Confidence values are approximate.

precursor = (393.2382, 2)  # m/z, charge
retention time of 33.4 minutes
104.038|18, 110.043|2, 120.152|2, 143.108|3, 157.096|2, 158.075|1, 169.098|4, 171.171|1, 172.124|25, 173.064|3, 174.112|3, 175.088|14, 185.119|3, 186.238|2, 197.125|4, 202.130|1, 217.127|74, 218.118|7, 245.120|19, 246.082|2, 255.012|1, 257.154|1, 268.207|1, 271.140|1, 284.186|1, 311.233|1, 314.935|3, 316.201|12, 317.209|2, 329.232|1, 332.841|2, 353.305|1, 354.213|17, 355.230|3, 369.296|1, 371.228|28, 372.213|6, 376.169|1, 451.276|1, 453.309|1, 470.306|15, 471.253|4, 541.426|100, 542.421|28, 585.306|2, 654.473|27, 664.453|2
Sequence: MLAVPVR
Conf.: about even
Observed mass: 784.462 Da
Peak assignments: {"470.31": "y4", "354.21": "y3-NH3"}

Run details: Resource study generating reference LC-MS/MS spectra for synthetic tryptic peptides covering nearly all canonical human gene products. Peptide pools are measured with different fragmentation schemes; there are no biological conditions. Sample details: run type: standard. Note that fragmentation was by HCD. The sample consists of synthetic peptides.